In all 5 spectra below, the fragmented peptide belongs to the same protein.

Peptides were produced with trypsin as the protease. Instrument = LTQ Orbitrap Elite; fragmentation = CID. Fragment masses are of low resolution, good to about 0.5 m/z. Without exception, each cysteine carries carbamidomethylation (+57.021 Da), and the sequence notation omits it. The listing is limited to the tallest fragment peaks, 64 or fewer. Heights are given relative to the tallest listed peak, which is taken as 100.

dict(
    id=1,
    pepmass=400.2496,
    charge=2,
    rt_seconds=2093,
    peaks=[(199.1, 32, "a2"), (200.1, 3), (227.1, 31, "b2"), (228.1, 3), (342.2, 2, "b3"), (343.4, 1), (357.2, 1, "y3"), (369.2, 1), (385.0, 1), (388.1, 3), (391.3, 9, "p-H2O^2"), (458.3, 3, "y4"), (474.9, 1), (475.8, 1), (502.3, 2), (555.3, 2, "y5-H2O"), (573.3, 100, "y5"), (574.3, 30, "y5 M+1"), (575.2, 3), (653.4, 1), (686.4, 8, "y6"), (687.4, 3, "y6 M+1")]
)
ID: LLDTPIK (confident)

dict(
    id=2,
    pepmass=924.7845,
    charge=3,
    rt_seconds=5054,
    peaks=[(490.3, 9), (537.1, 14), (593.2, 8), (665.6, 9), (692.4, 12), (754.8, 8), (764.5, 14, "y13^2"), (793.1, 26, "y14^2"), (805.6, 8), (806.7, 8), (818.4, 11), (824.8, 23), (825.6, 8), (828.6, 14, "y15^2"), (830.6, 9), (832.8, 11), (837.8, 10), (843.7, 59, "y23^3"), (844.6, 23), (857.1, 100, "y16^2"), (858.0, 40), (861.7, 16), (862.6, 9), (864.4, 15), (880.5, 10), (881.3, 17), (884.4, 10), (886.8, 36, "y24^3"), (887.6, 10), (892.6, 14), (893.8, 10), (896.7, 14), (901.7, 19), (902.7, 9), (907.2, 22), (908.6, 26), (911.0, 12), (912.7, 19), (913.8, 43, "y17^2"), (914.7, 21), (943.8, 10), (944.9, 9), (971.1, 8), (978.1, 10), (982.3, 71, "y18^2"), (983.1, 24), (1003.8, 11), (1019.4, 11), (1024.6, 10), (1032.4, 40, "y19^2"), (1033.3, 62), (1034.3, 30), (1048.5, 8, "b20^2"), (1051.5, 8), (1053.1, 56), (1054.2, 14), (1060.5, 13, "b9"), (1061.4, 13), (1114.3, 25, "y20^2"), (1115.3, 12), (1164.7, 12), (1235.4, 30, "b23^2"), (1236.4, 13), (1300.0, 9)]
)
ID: DEGPFYTHLGAGPNVAAIREIMEER (confident)

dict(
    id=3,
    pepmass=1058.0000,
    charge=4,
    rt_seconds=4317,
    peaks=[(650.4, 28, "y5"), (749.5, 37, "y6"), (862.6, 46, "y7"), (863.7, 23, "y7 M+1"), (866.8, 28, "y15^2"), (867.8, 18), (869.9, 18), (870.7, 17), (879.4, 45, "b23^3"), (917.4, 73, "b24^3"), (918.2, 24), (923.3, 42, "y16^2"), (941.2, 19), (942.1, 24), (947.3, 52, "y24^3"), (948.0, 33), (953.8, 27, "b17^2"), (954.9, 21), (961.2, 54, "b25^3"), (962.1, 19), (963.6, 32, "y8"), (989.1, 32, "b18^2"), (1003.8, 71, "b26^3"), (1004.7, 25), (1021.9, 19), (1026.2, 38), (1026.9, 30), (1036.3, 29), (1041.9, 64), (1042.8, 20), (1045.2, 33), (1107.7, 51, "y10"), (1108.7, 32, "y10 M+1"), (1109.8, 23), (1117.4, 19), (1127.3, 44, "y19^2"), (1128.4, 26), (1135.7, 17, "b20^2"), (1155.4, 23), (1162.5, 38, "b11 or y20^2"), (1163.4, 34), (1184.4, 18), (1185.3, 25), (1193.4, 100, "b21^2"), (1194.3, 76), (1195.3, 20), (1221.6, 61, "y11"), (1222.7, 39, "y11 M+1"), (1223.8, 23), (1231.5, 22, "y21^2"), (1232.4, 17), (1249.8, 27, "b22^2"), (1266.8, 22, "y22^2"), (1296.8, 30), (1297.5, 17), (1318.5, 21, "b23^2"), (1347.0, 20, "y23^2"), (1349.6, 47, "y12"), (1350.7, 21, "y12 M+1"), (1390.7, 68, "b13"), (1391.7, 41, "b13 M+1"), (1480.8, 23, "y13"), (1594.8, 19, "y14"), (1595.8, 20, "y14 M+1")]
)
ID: EGRPFSGVTACLDFCAHAHRDLHNMQNGSTLVCTLTR (confident)

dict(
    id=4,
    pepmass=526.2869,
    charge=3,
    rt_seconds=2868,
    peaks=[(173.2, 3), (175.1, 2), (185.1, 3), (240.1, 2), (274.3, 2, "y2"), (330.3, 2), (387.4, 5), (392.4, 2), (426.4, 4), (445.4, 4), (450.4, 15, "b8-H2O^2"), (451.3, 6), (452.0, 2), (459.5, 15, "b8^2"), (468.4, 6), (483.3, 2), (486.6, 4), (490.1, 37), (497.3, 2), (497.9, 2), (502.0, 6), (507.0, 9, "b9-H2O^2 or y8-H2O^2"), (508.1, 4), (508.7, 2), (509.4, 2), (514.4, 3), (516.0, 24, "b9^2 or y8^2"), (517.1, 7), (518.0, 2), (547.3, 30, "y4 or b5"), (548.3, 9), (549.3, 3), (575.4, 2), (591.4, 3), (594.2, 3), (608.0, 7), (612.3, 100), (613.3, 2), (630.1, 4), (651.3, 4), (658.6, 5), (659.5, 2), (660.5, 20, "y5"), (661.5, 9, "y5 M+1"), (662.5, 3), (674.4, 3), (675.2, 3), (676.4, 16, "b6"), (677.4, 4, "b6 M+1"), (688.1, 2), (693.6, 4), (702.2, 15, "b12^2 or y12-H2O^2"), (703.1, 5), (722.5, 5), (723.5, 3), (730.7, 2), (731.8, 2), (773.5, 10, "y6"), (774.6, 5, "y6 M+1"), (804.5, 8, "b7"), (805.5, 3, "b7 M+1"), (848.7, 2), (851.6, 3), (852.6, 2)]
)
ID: RSSSEEKLLCLVR (confident)

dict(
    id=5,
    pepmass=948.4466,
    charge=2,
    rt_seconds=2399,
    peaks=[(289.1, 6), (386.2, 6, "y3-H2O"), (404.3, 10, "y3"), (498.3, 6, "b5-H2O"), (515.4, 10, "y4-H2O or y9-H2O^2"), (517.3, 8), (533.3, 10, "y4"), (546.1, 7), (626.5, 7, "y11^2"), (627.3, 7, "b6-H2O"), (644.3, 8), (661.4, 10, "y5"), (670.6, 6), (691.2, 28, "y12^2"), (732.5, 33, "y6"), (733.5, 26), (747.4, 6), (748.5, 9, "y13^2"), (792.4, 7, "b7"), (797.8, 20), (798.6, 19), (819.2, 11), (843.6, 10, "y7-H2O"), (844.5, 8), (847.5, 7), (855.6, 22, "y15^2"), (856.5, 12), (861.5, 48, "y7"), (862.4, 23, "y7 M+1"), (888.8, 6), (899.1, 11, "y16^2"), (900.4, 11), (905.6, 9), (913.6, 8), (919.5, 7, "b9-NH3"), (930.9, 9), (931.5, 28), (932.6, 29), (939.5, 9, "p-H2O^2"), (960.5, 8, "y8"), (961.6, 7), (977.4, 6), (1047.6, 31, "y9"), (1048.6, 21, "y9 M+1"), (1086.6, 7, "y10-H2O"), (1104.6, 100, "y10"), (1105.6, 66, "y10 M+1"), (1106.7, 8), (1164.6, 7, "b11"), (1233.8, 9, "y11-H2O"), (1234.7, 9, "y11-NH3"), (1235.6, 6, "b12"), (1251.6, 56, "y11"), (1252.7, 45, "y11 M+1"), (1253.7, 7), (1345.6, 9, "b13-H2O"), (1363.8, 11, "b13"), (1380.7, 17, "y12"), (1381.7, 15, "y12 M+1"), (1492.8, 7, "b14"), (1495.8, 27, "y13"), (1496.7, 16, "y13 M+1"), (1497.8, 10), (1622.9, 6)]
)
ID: VSDVDEFGSVEAQEEKK (confident)

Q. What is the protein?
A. Methylcytosine dioxygenase TET2 (TET2, Q6N021).